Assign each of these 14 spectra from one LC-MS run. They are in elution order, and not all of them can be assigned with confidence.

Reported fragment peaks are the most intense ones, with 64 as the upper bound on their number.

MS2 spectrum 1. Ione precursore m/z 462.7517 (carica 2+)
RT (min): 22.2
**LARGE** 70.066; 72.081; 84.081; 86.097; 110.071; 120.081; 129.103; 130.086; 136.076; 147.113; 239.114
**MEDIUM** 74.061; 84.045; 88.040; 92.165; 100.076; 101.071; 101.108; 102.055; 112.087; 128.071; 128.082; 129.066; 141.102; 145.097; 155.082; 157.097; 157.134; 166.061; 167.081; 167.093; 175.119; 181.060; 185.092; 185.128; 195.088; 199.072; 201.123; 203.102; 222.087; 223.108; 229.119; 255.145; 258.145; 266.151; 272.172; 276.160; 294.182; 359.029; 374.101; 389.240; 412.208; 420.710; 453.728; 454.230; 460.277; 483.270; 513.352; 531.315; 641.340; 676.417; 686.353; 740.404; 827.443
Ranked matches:
1. PSVSAPNPR - 0.99
Identified fragments:
mz,ion
70.066,immonium P
72.081,immonium V
185.092,b2
175.119,y1
641.340,y6
827.443,y8
258.145,internal VSA
483.270,y4
157.097,a2
740.404,y7
112.087,immonium R-NH3
266.151,b3-H2O
272.172,y2
167.081,b2-H2O
454.230,precursor-NH3++
255.145,y2-NH3

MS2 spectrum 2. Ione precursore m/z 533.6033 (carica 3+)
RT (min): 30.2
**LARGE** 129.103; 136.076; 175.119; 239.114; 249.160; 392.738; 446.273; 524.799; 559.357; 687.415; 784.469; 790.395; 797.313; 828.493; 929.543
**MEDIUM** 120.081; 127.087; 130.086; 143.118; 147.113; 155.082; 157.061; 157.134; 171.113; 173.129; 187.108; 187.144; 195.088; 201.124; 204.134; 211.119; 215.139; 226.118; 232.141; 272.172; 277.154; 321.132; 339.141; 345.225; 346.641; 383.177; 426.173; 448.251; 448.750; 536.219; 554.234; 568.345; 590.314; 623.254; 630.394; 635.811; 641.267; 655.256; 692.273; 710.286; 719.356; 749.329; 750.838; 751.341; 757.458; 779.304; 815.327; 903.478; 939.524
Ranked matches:
1. [+57.0215]-GSHSQSSSPGALTLGR - 0.45
2. GSH[+57.0215]SQSSSPGALTLGR - 0.30
Identified fragments under the best match:
mz,ion
392.738,y8++
687.415,y7
446.273,y4
784.469,y8
559.357,y5
175.119,y1
797.313,b8-H2O
226.118,internal PGA
630.394,y6
345.225,y3
641.267,b6
232.141,y2
710.286,b7-H2O
426.173,b4
554.234,b5
339.141,b3
815.327,b8
623.254,b6-H2O
536.219,b5-H2O
321.132,b6++

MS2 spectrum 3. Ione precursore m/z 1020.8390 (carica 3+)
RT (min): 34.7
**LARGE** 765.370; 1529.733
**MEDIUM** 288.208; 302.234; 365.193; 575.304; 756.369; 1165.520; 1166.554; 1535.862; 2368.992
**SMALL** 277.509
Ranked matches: no confident match

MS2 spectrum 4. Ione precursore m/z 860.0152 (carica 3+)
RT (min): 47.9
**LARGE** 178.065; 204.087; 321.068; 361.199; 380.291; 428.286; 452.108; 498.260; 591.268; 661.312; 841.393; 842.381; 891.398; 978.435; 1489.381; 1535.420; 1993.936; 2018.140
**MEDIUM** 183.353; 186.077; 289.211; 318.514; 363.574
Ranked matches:
1. C[+57.0215]C[+57.0215]METNSLGNTSDESETYHWR picked at isotope +1 - 0.80
Identified fragments:
mz,ion
321.068,b2
452.108,b3
891.398,y6
498.260,y3
978.435,y7
661.312,y4
361.199,y2

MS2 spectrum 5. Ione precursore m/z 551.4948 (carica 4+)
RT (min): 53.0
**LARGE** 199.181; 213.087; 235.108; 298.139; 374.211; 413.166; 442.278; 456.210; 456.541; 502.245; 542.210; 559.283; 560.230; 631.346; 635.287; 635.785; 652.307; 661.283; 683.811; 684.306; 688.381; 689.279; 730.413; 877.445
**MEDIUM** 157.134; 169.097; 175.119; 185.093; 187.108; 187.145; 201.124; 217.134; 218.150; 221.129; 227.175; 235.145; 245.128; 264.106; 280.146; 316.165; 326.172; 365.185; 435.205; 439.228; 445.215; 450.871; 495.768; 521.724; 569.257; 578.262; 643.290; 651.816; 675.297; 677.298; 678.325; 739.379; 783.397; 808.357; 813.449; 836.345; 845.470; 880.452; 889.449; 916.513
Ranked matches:
1. FPAEDEFPDLSSHNN[+0.9840]HM[+15.9949]AK - 0.70
2. FPAEDEFPDLSSHN[+0.9840]NHM[+15.9949]AK - 0.25
Identified fragments under the best match:
mz,ion
689.279,b6
684.306,y12++
456.541,y12+++
413.166,internal PAED
298.139,internal PAE
542.210,internal PAEDE
635.785,y11++
560.230,b5
502.245,y4
652.307,y12-CH4SO++
661.283,a6
578.262,y10++
521.724,y9++
201.124,y2-NH3
675.297,y12-H2O++
808.357,a7
365.185,y3
836.345,b7
445.215,b4
316.165,b3
326.172,internal PDL
569.257,y10-H2O++
245.128,b2
218.150,y2
217.134,a2

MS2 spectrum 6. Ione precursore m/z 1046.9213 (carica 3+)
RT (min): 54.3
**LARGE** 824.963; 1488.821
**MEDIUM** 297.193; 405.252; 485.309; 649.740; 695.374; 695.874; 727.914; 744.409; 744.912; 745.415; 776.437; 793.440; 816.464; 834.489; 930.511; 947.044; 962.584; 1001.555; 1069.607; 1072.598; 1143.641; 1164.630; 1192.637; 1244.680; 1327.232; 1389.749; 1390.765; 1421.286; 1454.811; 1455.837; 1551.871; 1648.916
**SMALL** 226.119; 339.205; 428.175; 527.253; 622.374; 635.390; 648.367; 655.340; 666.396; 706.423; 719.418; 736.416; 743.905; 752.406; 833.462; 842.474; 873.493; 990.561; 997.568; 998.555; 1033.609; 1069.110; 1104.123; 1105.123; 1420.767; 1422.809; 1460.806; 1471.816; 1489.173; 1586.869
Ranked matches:
1. PAKPQLAQKPSQDVPPPITAAAGGPPHPQLK picked at isotope +2 - 0.90
Identified fragments:
mz,ion
824.963,y17++
1488.821,b14
1648.916,y17
776.437,y16++
1551.871,y16
485.309,y4
744.912,b14++
745.415,b14++ M+1
793.440,b15++
930.511,y9
816.464,y7
297.193,b3
1001.555,y10
1454.811,y15
1244.680,y13
962.584,b9
834.489,b8
1072.598,y11
727.914,y15++
695.874,b13++ M+1
1389.749,b13
1143.641,y12
695.374,b13++
947.044,b18++
405.252,internal PPPI
226.119,internal PQ
1420.767,y28++
635.390,b6
873.493,y8
666.396,internal PQLAQK
622.374,y5
833.462,b16-NH3++
1104.123,b22++
706.423,b7
1471.816,b14-NH3
719.418,y6
997.568,b19++
339.205,internal PQL

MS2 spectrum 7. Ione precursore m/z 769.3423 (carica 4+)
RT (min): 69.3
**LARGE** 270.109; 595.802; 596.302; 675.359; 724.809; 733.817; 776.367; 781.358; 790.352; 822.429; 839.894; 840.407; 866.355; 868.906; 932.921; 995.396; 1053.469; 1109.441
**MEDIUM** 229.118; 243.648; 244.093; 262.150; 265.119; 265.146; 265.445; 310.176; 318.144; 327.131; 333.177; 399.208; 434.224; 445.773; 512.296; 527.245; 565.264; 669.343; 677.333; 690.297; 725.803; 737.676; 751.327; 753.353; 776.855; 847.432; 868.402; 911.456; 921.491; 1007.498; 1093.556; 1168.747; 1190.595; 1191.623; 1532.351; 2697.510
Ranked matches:
1. HGVC[+57.0215]WIHYPDGGSLVGEVNEDGEMTGEK picked at isotope +2 - 0.95
Identified fragments:
mz,ion
1109.441,y10
724.809,b13-H2O++
270.109,internal PDG
733.817,b13++
790.352,b14++
932.921,b17++
839.894,b15++
866.355,y8
781.358,b14-H2O++
995.396,y9
1053.469,b8
868.906,b16++ M+1
434.224,y4
333.177,y3
751.327,y7
868.402,b16++
690.297,b12++
527.245,b8++
753.353,b6
565.264,y5
327.131,internal PDGG
244.093,internal NE
229.118,internal EV

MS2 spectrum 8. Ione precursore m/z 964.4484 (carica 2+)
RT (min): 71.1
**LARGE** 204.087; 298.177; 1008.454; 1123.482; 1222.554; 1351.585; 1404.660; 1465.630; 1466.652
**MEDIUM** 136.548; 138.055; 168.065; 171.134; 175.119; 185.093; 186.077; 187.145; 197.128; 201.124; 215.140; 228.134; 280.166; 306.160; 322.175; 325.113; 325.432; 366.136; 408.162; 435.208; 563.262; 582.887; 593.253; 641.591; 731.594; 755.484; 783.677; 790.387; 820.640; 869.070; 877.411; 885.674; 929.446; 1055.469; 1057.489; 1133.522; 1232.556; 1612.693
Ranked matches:
1. LTTFNEVDMSNIQEMR - 0.99
Identified fragments:
mz,ion
1123.482,y9
1222.554,y10
1008.454,y8
298.177,b3-H2O
1465.630,y12
1351.585,y11
877.411,y7
563.262,y4
790.387,y6
187.145,a2
228.134,internal NI
175.119,y1
1612.693,y13
435.208,y3
306.160,y2
197.128,b2-H2O
215.140,b2

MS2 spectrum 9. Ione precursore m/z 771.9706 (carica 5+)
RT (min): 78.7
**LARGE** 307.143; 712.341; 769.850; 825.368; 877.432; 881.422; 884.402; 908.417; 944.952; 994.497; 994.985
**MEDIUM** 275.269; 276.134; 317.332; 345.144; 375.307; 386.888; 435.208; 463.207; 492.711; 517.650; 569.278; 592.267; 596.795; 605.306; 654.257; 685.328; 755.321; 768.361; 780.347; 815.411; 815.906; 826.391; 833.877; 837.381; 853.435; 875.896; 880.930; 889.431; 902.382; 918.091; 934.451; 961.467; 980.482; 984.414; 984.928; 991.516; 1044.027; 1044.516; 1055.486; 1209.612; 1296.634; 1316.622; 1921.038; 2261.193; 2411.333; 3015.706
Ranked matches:
1. AVEHVDEGAFQLPHVMQVVTQDGAGTSHTTYLQC[+57.0215]K picked at isotope +2 - 0.95
Identified fragments:
mz,ion
944.952,b17++
769.850,y14++
884.402,y16++
712.341,y13++
994.497,b18++
307.143,y2
825.368,y15-NH3++
908.417,b9
833.877,y15++
1296.634,b12
1044.027,b19++
815.906,b15++ M+1
875.896,y16-NH3++
880.930,b16++
345.144,internal TQD
1055.486,b10
780.347,b7
815.411,b15++
837.381,b8
569.278,y9++
592.267,b11++
435.208,y3
276.134,internal FQ

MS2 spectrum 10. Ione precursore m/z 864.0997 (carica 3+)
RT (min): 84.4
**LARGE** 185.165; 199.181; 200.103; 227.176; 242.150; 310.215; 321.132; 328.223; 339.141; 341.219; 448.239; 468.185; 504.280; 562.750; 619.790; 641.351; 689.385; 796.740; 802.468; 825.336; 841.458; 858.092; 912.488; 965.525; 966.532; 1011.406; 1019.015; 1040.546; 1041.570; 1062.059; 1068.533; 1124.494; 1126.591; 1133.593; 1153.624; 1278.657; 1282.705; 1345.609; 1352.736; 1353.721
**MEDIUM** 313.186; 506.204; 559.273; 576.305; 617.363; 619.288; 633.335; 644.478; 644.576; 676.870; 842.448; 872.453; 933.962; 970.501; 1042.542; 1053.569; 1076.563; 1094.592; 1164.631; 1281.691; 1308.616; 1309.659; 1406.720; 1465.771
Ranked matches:
1. SNHEEEVADLLAQIQASHITVER picked at isotope +1 - 0.85
Identified fragments:
mz,ion
1040.546,y9
448.239,y8-NH3++
1124.494,b10
912.488,y8
562.750,b10++
841.458,y7
1011.406,b9
858.092,precursor-NH3+++
227.176,internal LL
199.181,internal LL-CO
1153.624,y10
468.185,b4
1352.736,y12
825.336,b7
641.351,y11++
504.280,y4
619.790,b11++ M+1
339.141,b3
796.740,y21+++
1282.705,y11 M+1
200.103,internal AQ
242.150,internal QI
321.132,b3-H2O
1308.616,b12
506.204,b9++
1281.691,y11
617.363,y5
619.288,b11++
676.870,y12++
313.186,internal LAQ

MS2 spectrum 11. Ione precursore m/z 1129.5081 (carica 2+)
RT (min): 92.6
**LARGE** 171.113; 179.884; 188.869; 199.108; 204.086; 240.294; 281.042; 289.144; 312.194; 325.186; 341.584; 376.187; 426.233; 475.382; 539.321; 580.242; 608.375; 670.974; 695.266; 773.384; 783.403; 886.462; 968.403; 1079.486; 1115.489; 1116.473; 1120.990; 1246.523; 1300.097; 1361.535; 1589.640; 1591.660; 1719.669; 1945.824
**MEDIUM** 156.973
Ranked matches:
1. TPLNLEDLDMFSSVDC[+57.0215]SGEK picked at isotope +1 - 0.99
Identified fragments:
mz,ion
1246.523,y11
1361.535,y12
695.266,y6
426.233,b4
312.194,b3
1589.640,y14
1945.824,y17
783.403,b7
1115.489,y10
968.403,y9
580.242,y5
171.113,a2
539.321,b5
199.108,b2
325.186,internal PLN

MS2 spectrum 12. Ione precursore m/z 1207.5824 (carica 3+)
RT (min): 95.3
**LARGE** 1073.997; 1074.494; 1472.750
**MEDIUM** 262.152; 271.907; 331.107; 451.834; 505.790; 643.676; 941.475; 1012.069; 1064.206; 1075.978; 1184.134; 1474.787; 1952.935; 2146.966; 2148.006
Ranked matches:
1. KPAGISNC[+57.0215]LPSSFLPPPESFDAVTDSGIEEVDSR picked at isotope +2 - 0.60
Identified fragments:
mz,ion
1074.494,y20++ M+1
1073.997,y20++
1472.750,b14
2146.966,y20
941.475,b9
262.152,y2

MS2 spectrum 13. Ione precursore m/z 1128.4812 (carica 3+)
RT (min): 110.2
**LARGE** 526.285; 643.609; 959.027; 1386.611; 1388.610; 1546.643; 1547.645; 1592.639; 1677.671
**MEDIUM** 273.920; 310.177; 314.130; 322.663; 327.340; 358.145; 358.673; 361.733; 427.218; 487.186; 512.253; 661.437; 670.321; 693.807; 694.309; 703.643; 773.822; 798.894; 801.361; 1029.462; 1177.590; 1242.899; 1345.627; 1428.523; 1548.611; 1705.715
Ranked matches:
1. TDPLVQENGC[+57.0215]EEYGIMC[+57.0215]PMEEVMSAAMYK picked at isotope +1 - 0.65
2. TDPLVQEN[+0.9840]GC[+57.0215]EEYGIMC[+57.0215]PMEEVMSAAMYK - 0.20
Identified fragments under the best match:
mz,ion
1386.611,y12
526.285,b5
1547.645,y13 M+1
1677.671,y14
1546.643,y13
1592.639,b14
1029.462,y9
801.361,y7
427.218,b4
773.822,y13++
670.321,y6
694.309,y12++ M+1
1705.715,b15
487.186,internal PMEE
512.253,y4
693.807,y12++
310.177,y2
314.130,b3

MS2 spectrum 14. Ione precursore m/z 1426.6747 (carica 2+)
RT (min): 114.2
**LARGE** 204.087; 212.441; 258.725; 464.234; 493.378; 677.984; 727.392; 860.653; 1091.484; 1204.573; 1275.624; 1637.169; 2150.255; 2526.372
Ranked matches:
1. TEGSLEGC[+57.0215]LDC[+57.0215]LLQALAQNNAETSEK picked at isotope +1 - 0.60
Identified fragments:
mz,ion
1275.624,y12
1091.484,y10
1204.573,y11
464.234,y4

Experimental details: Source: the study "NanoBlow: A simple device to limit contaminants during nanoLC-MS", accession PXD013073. Organism: Mus musculus. Recorded for this sample: material: brain tryptic digest; dose: 100 ng peptide injected. The digesting enzyme was trypsin. Instrument used: Q Exactive. Fragmentation used: HCD.